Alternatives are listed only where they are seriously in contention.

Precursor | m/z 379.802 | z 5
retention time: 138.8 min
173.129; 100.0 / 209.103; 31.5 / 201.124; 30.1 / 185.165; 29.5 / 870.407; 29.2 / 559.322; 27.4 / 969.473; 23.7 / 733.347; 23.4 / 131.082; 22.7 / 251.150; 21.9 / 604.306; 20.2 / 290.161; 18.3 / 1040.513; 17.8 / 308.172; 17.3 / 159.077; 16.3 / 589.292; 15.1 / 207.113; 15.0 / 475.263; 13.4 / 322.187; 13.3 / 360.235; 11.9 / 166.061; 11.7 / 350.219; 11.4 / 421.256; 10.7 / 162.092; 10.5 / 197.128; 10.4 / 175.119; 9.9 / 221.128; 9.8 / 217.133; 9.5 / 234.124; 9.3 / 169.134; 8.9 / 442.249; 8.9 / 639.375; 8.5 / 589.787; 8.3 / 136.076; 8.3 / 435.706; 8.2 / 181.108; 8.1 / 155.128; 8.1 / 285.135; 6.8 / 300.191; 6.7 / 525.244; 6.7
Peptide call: GTFSLVIHAVHEEDRGK, probability 99%
Mods: none | Molecular formula: C83H131N25O26 | Monoisotopic mass: 1893.9697 Da | Explained intensity: 39% | Backbone bonds with an ion: 9 of 16 | Protein match: Myosin light chain kinase, smooth muscle (MYLK, Q15746) | Species: Homo sapiens | Observed mass: 1893.974 Da | Order not shown by the fragments: G1-T2, F3-I7, R15-K17
Peak identities:
mz,ion
131.082,a2
159.077,b2
300.191,int. SLV
308.172,int. HAV
322.187,int. IHA
350.219,int. VIH
360.235,y3
421.256,int. VIHA
435.706,y7^2
475.263,y4
589.292,y10^2
604.306,y5
733.347,y6
870.407,y7
969.473,y8
1040.513,y9

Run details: This sample is of Homo sapiens origin. The sample: material: eutopic endometrial stromal cells; method: SILAC spike-in standard, Q Exactive LC-MS/MS. Proteolytic enzyme: trypsin. MS2 fragmentation method: HCD.